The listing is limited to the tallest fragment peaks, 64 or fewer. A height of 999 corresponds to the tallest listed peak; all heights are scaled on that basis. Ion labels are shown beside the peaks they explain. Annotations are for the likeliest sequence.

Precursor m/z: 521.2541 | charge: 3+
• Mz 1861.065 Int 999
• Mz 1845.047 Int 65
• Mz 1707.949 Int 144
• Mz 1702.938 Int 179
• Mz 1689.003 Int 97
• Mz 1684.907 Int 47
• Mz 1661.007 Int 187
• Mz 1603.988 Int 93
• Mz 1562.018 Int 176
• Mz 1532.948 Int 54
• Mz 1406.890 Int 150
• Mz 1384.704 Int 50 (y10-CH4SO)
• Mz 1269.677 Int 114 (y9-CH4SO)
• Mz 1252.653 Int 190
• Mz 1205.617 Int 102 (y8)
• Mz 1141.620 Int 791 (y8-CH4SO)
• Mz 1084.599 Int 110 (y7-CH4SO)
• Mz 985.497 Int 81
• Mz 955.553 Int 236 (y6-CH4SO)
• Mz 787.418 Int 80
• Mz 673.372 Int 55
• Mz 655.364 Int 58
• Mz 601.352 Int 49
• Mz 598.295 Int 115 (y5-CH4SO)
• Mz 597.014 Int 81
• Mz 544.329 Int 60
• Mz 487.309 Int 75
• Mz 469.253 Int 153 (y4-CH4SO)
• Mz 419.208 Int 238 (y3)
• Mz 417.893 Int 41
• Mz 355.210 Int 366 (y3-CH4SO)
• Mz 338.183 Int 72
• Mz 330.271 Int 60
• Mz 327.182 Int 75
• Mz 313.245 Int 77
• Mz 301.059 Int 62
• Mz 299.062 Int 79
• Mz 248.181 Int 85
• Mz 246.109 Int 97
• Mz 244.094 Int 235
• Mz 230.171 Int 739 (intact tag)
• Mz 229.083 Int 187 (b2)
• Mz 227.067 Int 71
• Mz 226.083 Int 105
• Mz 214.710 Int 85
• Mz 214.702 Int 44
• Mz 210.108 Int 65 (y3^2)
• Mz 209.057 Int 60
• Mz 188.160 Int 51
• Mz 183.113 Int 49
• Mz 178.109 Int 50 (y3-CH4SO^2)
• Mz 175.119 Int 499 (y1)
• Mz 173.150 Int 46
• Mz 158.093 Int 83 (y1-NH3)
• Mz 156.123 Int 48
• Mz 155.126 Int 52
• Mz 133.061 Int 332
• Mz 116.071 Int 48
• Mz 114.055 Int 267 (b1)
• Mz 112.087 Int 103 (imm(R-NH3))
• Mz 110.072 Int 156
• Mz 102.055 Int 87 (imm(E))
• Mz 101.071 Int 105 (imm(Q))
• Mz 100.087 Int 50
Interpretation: [Acetyl]-ADQGEK[TMT6plex]ENPM[Oxidation]R
How sure: firm, 99%
PTMs: acetylation on the N-terminus, a TMT 6/10/11-plex tag on K6 and oxidation on M10 | Molecular formula: C60[13C]4H105N18[15N]O24S | Precursor mass error: -0.0 ppm | Explained intensity: 47% | Backbone bonds with an ion: 5 of 10 | Source protein: Isoform 2 of Large ribosomal subunit protein uL5 (RPL11, P62913-2) | Taxon: Homo sapiens | Observed mass: 1560.740 Da

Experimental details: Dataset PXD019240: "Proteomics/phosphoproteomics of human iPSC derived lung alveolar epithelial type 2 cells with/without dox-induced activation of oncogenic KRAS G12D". This sample is of Homo sapiens origin. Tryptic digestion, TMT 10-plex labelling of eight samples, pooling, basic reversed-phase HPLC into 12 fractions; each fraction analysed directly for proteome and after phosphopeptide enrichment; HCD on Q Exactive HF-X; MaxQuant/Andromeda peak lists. Recorded for this sample: strain: iPSC line with NKX2-1 GFP and SFTPC tdTomato reporters; material: iPSC-derived alveolar epithelial type 2 cells; genotype: doxycycline-inducible KRAS G12D in AAVS1; extract: whole proteome; tmt mix: doxycycline vs vehicle. Enzyme used for proteolysis: trypsin. Instrument = Q Exactive HF-X. These are deconvoluted peaks, so an ion of higher charge, the precursor included, can appear at its 1+ m/z.